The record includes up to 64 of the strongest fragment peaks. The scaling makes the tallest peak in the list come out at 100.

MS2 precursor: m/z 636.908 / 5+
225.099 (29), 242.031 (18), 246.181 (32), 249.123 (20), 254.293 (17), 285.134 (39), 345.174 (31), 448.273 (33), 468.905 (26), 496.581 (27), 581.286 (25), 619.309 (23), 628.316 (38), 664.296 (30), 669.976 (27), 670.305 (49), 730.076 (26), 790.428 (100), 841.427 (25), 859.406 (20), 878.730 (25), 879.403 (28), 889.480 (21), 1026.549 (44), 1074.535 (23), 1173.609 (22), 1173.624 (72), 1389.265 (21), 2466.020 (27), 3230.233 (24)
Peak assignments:
ion	m/z
y2 +VK	246.181
y4 +TT	448.273
y7 +DQV	790.428
y9 +HV	1026.549
y10 +F	1173.624
b5++	345.174
b9++	581.286
b11+++ +KD	468.905
b16+++	669.976
b21+++	878.730
internal FH	285.134
b16+++ iso1	670.305
Peptide: GKW[Dioxidation]ERPFEVKDTEEEDFHVDQVTTVK (confidence 35%)

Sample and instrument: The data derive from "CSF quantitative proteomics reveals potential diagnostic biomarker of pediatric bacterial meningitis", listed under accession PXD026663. Organism: Homo sapiens. Experimental condition: material: cerebrospinal fluid. Digest: trypsin. The measurements were made on Q Exactive. Charge deconvolution was applied to those fragments whose charge was readable.